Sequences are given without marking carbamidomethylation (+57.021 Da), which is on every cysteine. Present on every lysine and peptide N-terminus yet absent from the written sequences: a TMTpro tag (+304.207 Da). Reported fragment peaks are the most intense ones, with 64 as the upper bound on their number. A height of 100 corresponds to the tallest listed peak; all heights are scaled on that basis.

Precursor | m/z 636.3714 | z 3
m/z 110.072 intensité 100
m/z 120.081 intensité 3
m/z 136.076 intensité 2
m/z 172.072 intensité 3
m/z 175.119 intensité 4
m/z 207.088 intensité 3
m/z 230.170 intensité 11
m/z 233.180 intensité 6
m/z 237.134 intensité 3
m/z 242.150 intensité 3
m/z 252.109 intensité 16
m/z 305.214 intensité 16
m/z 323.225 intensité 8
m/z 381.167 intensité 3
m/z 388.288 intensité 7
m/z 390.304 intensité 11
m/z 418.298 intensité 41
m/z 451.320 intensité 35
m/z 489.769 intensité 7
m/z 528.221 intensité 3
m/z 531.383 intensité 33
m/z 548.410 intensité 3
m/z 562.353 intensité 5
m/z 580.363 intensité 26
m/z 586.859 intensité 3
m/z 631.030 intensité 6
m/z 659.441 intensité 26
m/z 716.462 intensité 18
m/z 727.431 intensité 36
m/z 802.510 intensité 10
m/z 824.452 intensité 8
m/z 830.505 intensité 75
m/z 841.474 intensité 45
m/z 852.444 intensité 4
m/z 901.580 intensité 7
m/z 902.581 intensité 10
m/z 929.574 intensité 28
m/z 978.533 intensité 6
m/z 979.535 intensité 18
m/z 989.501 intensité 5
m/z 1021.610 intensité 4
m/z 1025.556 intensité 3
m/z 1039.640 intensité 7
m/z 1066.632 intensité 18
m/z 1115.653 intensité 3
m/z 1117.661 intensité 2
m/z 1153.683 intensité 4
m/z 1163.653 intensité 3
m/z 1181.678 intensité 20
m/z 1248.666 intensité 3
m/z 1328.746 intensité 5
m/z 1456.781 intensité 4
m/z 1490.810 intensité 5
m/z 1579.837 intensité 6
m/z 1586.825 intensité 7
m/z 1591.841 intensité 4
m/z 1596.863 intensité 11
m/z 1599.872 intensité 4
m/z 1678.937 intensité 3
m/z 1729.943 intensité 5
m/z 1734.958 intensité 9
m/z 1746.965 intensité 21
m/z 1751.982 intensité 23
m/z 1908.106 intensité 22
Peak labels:
* 110.072 = imm H
* 830.505 = b(5)
* 841.474 = y(4)
* 418.298 = b(1)
* 727.431 = y(3)
* 451.320 = y(1)
* 531.383 = b(2)
* 929.574 = b(6)
* 659.441 = b(3)
* 580.363 = y(2)
* 716.462 = b(4)
* 1066.632 = b(7)
* 252.109 = int. HN
* 305.214 = cleaved tag
* 390.304 = a(1)
* 802.510 = a(5)
* 824.452 = y(4)-17
* 901.580 = a(6)
* 489.769 = y(5)(2+)
* 978.533 = y(5)
* 562.353 = y(2)-18
* 1456.781 = b(10)
* 237.134 = int. VH
* 120.081 = imm F
* 172.072 = int. GN
* 1163.653 = b(8)-17
* 1248.666 = y(8)
* 242.150 = int. LQ
* 528.221 = int. HNFE
Assignment: ILQGNVHNFEK
Probability correct: 99%
Alternative assignments: none
Mods: only the fixed ones
Elemental formula: C74[13C]14H141N19[15N]4O23
Calculated mass: 1906.0922 Da
Explained intensity: 69%
Bonds covered: 10 of 10
Protein's organism: Python bivittatus
Measured neutral mass: 1906.092 Da

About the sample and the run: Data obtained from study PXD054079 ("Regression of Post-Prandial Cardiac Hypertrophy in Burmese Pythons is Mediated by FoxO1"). Sampled organism(s): Python bivittatus. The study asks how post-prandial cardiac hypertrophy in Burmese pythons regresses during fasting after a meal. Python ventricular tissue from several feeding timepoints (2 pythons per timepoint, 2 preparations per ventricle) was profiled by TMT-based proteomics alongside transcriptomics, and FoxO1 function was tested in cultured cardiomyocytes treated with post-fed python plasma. Recorded for this sample: material: heart ventricle tissue; mixed: pooled feeding timepoints (TMT multiplex). Enzyme: trypsin. The instrument was Q Exactive HF-X. Where isotope peaks gave a fragment's charge, it was converted to its singly charged m/z.